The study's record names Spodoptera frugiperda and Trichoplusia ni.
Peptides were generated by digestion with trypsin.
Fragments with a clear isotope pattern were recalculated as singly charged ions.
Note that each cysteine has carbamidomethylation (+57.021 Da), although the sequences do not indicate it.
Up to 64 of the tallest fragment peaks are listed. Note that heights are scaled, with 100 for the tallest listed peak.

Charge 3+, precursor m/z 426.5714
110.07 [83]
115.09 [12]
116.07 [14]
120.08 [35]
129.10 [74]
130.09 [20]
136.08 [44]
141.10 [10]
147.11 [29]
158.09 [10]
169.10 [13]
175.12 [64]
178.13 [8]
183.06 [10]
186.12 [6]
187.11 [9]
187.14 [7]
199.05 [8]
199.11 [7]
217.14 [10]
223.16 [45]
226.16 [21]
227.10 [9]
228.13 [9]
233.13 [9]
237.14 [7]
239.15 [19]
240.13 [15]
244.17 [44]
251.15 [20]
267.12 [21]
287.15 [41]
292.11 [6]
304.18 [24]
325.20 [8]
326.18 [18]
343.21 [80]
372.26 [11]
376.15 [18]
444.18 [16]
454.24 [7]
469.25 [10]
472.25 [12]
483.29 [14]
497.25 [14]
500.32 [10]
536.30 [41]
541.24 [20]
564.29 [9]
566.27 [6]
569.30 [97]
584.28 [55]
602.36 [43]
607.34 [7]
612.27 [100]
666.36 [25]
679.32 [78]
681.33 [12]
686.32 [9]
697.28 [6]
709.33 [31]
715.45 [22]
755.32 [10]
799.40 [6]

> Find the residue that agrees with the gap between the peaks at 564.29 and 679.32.
The gap is 115.03, which matches aspartate (D), residue mass 115.03.

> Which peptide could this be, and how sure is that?
FRPYDVQKPK, secure

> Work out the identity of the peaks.
imm F 120.08, y1-H2O 129.10, y1-NH3 130.09, imm Y 136.08, y1 147.11, y2-H2O 226.16, y2 244.17, b2-NH3 287.15, b2 304.18, y3 372.26, int(PYD) 376.15, y4-NH3 483.29, y4 500.32, a4 536.30, b4 564.29, b5 679.32

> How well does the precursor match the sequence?
Theoretical m/z 426.5715; mass error -0.3 ppm.

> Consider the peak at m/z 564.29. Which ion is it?
At m/z 564.29 the ion is b4, which denotes the first 4 residues (FRPY), charge 1+.

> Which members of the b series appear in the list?
b2, b4 and b5.